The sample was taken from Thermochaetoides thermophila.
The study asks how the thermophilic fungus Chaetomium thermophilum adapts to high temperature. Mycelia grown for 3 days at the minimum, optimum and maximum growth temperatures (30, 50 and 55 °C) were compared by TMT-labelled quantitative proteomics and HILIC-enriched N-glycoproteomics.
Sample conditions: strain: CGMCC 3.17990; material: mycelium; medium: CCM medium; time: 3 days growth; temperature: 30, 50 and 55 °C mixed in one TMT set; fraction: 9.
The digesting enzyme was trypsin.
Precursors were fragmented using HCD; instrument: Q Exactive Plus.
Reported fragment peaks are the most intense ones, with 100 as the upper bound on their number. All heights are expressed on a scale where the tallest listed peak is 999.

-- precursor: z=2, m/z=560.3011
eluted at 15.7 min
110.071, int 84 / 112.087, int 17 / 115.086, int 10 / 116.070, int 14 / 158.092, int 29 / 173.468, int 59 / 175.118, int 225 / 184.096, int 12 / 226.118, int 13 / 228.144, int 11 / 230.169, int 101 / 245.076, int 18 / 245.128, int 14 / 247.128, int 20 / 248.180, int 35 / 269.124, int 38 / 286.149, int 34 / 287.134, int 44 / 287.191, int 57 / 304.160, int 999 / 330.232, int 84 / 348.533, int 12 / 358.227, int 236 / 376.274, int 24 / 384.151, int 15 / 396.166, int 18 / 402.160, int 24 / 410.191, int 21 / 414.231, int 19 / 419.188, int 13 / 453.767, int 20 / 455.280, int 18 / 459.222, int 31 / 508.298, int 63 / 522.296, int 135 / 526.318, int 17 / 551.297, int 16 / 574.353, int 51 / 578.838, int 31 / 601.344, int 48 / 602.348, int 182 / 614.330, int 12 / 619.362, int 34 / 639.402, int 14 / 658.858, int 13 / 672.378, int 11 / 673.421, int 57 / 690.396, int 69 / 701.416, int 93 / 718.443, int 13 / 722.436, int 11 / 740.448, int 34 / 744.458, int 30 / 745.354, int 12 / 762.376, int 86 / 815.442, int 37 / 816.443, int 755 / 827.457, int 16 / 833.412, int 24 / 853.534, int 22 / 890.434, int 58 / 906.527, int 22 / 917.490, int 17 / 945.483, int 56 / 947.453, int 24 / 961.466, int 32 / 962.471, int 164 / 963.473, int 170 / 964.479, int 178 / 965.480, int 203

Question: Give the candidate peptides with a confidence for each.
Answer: (+229.16)-GAPFVDER
Confidence: 99%

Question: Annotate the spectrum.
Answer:
- 112.087: immonium R-17
- 158.092: y1-17
- 175.118: y1
- 230.169: intact tag
- 245.076: int. DE
- 245.128: int. PF
- 286.149: y2-18
- 287.134: y2-17
- 287.191: b1
- 304.160: y2
- 330.232: a2
- 358.227: b2
- 402.160: y3-17
- 419.188: y3
- 455.280: b3
- 459.222: int. PFVD
- 551.297: prec-18^2+
- 574.353: a4
- 602.348: b4
- 673.421: a5
- 701.416: b5
- 745.354: y6-17
- 762.376: y6
- 816.443: b6
- 833.412: y7
- 917.490: a7
- 945.483: b7

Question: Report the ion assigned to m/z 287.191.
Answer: m/z 287.191 = b1; the first residue (G), charge 1+.

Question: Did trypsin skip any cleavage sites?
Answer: Missed cleavages: none.